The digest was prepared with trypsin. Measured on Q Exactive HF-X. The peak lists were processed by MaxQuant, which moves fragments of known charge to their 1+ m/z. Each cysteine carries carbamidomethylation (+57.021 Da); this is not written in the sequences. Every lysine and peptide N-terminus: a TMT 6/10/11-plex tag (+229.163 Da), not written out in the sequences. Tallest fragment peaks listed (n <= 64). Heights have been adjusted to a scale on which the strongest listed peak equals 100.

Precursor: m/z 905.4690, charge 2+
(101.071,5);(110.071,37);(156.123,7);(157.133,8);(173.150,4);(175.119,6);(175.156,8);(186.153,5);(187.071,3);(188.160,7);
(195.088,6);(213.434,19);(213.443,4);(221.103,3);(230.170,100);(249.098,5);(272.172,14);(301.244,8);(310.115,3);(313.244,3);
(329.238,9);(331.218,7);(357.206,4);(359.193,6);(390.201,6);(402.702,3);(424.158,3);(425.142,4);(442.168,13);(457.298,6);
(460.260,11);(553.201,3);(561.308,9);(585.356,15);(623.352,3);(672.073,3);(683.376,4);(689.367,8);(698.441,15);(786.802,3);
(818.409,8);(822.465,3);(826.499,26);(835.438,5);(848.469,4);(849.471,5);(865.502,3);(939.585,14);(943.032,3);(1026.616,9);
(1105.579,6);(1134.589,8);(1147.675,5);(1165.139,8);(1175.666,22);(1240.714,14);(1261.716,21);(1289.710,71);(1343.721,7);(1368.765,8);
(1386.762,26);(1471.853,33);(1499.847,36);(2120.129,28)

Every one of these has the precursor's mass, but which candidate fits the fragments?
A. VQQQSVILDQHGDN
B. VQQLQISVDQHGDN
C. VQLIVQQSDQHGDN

B. How many b and y ions match? 6 for A, 10 for B and 5 for C.

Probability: 99%
Interpreted peaks:
  230.170 intact tag
  110.071 imm(H)
  826.499 b5
  698.441 b4
  585.356 b3
  1240.714 b9
  939.585 b6
  442.168 y4
  1026.616 b7
  329.238 b1
  1368.765 b10
  301.244 a1
  457.298 b2
  101.071 imm(Q)
  425.142 y4-17
  310.115 internal-HGD
  424.158 y4-18
  553.201 y5-17